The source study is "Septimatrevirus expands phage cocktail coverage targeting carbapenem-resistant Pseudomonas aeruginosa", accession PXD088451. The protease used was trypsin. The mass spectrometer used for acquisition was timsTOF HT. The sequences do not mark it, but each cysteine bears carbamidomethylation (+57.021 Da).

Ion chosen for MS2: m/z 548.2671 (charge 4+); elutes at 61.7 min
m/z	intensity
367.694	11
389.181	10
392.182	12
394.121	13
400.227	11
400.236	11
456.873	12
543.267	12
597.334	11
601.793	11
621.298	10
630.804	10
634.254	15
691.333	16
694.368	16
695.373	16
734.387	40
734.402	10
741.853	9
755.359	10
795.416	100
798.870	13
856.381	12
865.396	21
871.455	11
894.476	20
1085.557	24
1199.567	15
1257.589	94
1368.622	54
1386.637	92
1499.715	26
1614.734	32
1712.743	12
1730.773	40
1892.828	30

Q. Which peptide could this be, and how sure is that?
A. ALIYDDLEGDDVHHWVHR (confidence 0.99)

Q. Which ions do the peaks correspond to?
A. 1257.59 is y10 | 1386.64 is y11 | 1368.62 is y11-H2O | 734.39 is y5 | 1614.73 is y13 | 1892.83 is y15 | 1499.72 is y12 | 1085.56 is y8 | 865.40 is y14²⁺ | 691.33 is b6 | 798.87 is y13-H2O²⁺ | 856.38 is y14-H2O²⁺ | 392.18 is internal IYD | 543.27 is y8²⁺ | 1712.74 is y14-NH3 | 871.46 is y6 | 367.69 is y5²⁺ | 597.33 is y4 | 741.85 is y12-NH3²⁺

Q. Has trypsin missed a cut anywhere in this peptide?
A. No.

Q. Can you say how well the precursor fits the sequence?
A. The error is +4.7 ppm, given a calculated m/z of 548.2645.

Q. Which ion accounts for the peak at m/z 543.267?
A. m/z 543.267 is due to y8²⁺, that is, the last 8 residues (DVHHWVHR), charge 2+.